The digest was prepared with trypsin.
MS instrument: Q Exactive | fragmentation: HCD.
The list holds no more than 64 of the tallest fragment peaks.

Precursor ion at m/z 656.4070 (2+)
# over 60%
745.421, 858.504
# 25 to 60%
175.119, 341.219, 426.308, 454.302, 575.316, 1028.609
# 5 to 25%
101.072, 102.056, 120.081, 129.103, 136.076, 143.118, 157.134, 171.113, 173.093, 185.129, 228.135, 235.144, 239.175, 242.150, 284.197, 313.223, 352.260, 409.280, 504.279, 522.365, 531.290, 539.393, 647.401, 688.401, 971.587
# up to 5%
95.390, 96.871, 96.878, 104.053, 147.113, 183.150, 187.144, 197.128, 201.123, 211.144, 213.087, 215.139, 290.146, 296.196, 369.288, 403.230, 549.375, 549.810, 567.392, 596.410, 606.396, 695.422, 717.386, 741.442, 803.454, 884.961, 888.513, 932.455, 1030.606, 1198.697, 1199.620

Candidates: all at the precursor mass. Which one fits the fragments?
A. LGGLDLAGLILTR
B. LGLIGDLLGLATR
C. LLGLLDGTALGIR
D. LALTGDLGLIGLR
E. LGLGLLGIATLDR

The answer is E.

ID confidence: 0.99
Annotated peaks: 745.421 [y7], 858.504 [y8], 426.308 [a5], 341.219 [b4], 575.316 [y5], 1028.609 [y10], 454.302 [b5], 175.119 [y1], 284.197 [b3], 313.223 [a4], 228.135 [GLG internal], 688.401 [y6], 171.113 [b2], 539.393 [a6], 971.587 [y9], 143.118 [a2], 242.150 [GIA internal], 504.279 [y4], 157.134 [IA-CO internal], 185.129 [IA internal], 647.401 [p-H2O++], 173.093 [AT internal], 215.139 [TL internal], 567.392 [b6], 549.375 [b6-H2O], 290.146 [y2], 197.128 [TL-H2O internal], 187.144 [TL-CO internal], 403.230 [y3], 606.396 [b7-H2O]